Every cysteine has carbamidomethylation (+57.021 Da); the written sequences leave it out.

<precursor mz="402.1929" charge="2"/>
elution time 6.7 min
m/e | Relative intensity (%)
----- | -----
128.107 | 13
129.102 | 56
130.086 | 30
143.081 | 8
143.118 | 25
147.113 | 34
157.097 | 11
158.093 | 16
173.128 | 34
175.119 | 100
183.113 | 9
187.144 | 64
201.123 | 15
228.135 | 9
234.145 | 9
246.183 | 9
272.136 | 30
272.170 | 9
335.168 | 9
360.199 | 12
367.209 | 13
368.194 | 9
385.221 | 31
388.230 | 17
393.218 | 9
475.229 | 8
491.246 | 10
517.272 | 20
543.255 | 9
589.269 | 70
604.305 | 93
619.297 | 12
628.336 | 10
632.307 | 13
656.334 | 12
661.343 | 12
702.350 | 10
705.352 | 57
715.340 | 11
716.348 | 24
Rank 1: SPEEVDK
Estimated confidence: 90%
Not ruled out: -
Mods: none | Chemical formula: C33H54N8O15 | Monoisotopic mass: 802.3709 Da | Error: +0.5 ppm | Intensity explained: 18% | Bonds covered: 3 of 6 | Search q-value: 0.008 | Protein match: Nestin (NES, P48681) | Neutral mass: 802.371 Da | Order taken from the database: E3-D6
Fragment annotation: y1-H2O (129.10) | y1 (147.11) | y1-NH3 (130.09) | y6 (716.35) | y5 (619.30) | a2 (157.10)

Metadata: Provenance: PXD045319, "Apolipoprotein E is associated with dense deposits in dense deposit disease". This one is from Homo sapiens. Conditions of this sample: material: laser-microdissected glomeruli (FFPE kidney biopsy). The sample was digested using trypsin.